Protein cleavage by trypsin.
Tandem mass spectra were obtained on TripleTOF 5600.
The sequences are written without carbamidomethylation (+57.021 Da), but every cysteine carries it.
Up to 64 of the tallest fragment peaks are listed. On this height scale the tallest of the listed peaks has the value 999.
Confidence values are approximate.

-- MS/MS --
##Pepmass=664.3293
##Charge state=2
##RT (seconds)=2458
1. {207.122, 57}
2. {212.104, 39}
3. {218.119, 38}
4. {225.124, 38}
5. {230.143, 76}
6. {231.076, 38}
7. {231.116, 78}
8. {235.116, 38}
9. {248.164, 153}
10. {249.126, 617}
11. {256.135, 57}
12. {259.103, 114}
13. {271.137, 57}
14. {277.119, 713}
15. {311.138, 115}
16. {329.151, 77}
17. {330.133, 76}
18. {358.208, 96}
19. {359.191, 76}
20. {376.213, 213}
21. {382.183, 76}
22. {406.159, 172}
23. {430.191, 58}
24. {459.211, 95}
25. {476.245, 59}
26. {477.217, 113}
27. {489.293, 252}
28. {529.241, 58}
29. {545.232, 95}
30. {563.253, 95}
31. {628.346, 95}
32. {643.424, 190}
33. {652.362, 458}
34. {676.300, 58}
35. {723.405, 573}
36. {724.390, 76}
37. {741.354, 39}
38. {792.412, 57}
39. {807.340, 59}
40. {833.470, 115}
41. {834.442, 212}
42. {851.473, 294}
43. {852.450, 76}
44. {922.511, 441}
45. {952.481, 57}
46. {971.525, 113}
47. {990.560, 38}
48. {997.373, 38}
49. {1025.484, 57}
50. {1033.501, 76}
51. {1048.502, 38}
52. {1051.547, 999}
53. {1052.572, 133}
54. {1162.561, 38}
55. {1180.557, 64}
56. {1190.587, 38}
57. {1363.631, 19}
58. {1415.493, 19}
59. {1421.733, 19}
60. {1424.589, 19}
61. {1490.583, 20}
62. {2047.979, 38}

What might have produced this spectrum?
FEEAQAYIQTK, probability 99%

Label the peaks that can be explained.
248.164 y2 | 249.126 a2 | 277.119 b2 | 330.133 int(EEA) | 358.208 y3-H2O | 359.191 y3-NH3 | 376.213 y3 | 406.159 b3 | 652.362 y5 | 676.300 b6 | 723.405 y6 | 834.442 y7-NH3 | 851.473 y7 | 922.511 y8 | 1051.547 y9 | 1162.561 y10-H2O

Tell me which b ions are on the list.
b2, b3 and b6.

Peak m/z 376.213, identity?
What appears at m/z 376.213 is y3, namely the last 3 residues (QTK), charge 1+.

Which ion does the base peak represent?
It is y9 at m/z 1051.547: the last 9 residues (EAQAYIQTK), charge 1+.

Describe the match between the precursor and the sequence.
m/z (calc) = 664.3301; error = -1.2 ppm.